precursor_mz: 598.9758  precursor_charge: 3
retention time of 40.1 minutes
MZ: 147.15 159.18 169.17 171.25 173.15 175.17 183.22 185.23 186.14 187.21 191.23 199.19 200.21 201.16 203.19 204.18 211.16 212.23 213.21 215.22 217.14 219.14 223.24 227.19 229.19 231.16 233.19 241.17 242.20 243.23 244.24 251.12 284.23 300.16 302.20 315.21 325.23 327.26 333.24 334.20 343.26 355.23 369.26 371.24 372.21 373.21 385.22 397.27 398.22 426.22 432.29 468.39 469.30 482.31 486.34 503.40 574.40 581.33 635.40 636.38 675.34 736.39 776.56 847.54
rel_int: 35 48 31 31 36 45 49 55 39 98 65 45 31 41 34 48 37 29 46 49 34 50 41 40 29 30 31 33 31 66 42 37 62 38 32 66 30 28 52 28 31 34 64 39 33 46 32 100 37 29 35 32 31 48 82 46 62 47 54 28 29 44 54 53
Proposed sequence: FADTTEALVATTAAVEGK - 0.99
Calculated mass: 1793.9047 Da
Error: +0.5 ppm
Explained intensity: 21%
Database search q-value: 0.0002
Protein match: Nucleolar protein 58 (413935, A0A7M7GVE0)
Species: Apis mellifera
Explained peaks:
y_1	147.15
a_2	191.23
y_2	204.18
b_2	219.14
y_3	333.24
y_4	432.29
y_5	503.40
y_6	574.40
y_7	675.34
b_7	736.39
y_8	776.56
y_9	847.54

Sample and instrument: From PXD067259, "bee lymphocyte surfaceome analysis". Sample organism: Apis mellifera. Experimental condition: material: hemocytes; extract: cell-surface tryptic shaving peptides. The digestion used trypsin. Setup: Orbitrap Exploris 240, HCD. The fragment scans are low resolution (about ±0.5 m/z).